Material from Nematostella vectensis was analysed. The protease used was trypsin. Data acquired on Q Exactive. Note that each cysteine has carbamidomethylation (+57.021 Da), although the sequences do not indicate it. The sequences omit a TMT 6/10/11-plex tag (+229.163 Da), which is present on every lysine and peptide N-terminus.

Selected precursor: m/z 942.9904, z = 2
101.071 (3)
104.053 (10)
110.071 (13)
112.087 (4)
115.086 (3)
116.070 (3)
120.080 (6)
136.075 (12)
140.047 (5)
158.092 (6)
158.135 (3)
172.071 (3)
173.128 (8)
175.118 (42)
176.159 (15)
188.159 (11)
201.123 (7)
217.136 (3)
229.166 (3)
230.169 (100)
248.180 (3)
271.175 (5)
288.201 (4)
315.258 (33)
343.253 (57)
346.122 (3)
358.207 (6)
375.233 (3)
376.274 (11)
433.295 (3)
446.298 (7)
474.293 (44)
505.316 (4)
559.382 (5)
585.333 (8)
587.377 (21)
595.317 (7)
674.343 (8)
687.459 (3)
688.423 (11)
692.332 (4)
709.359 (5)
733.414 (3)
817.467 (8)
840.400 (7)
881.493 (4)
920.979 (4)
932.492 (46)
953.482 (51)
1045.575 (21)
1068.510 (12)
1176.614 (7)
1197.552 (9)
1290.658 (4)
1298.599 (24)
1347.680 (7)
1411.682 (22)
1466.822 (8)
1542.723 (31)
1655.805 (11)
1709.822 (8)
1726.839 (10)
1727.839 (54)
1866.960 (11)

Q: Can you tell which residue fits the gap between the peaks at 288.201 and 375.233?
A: A residue mass of 87.032, that of serine (S), matches the observed gap of 87.032.

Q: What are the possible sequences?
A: LMLTEDLMNGYSIR, 99%

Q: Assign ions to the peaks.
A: imm. M 104.05 | imm. R-NH3 112.09 | imm. Y 136.08 | y1-NH3 158.09 | int(NG) 172.07 | int(SI-CO) 173.13 | y1 175.12 | int(SI) 201.12 | cleaved tag 230.17 | y2-NH3 271.18 | y2 288.20 | a1 315.26 | b1 343.25 | int(TED) 346.12 | y3-NH3 358.21 | y3 375.23 | a2 446.30 | b2 474.29 | a3 559.38 | b3 587.38 | y5 595.32 | b4 688.42 | y6-NH3 692.33 | y6 709.36 | b5 817.47 | y7 840.40 | b6 932.49 | y8 953.48 | b7 1045.58 | y9 1068.51 | b8 1176.61 | y10 1197.55 | b9 1290.66 | y11 1298.60 | b10 1347.68 | y12 1411.68 | y13 1542.72

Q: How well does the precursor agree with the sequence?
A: m/z calculated: 942.9917. Resulting error: -1.4 ppm.

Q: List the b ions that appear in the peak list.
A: b1, b2, b3, b4, b5, b6, b7, b8, b9 and b10.

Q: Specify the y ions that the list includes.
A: y1, y2, y3, y5, y6, y7, y8, y9, y10, y11, y12 and y13.

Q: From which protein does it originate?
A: Uncharacterized protein (NEMVEDRAFT_v1g240898, A7RV51), residues 708 to 721 (not unique: other genes encoding it, 1).